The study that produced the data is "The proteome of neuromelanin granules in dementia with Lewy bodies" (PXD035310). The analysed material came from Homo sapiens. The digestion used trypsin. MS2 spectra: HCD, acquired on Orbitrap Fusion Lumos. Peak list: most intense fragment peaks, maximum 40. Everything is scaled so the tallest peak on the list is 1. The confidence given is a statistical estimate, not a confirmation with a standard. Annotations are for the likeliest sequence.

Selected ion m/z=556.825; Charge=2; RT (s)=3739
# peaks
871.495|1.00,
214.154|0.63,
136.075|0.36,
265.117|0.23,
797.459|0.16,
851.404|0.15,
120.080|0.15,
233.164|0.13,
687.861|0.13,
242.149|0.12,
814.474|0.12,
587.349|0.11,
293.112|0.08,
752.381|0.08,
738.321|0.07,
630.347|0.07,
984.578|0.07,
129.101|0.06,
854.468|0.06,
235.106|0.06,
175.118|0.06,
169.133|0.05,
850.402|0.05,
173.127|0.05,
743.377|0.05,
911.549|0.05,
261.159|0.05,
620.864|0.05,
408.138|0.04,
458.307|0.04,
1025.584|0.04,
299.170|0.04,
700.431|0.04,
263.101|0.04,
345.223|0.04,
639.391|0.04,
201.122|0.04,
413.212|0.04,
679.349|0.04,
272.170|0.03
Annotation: y1 175.118; y3 345.223; y4 458.307; y5 587.349; y6 700.431; y7 814.474; y8 871.495; y9 984.578; b2 242.149; b3 299.170; b4 413.212; y8-NH3 854.468; a2 214.154
Assignment: (cam)-AIGNIELGIR (likely, 80%)
Neutral mass: 1111.635 Da